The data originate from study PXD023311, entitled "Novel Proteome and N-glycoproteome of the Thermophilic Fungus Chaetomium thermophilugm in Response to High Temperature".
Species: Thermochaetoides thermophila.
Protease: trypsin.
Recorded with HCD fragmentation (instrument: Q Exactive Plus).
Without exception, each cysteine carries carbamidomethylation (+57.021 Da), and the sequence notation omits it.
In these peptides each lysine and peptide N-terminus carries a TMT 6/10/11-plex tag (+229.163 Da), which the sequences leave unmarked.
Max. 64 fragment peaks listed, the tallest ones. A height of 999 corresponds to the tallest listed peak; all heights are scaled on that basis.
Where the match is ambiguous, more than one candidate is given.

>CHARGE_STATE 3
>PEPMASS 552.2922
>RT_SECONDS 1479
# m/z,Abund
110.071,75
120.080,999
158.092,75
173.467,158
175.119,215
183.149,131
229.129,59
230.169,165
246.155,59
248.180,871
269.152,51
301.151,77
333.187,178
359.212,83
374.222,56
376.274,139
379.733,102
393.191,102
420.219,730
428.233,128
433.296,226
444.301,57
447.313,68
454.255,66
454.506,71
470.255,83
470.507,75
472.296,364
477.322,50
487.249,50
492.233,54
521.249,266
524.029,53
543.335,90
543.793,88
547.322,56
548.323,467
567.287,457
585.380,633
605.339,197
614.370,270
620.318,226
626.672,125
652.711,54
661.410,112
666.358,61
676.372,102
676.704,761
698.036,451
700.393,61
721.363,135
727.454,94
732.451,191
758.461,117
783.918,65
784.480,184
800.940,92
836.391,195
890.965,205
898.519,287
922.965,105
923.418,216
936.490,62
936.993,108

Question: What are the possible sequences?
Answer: EIIFSN[+0.9840]TVQSMR, 0.99

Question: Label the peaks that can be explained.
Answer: {"120.080": "imm F", "158.092": "y1-NH3", "175.119": "y1", "230.169": "tag ion", "359.212": "b1", "393.191": "y3", "444.301": "a2", "472.296": "b2", "521.249": "y4", "585.380": "b3", "620.318": "y5", "721.363": "y6", "732.451": "b4", "836.391": "y7", "923.418": "y8"}

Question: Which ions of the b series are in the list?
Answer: b1, b2, b3 and b4.

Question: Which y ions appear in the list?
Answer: y1, y3, y4, y5, y6, y7 and y8.

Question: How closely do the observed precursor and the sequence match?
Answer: The theoretical m/z is 552.2939, which gives an error of -3.1 ppm.

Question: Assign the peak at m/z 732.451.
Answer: m/z 732.451 corresponds to b4, i.e. the first 4 residues (EIIF), charge 1+.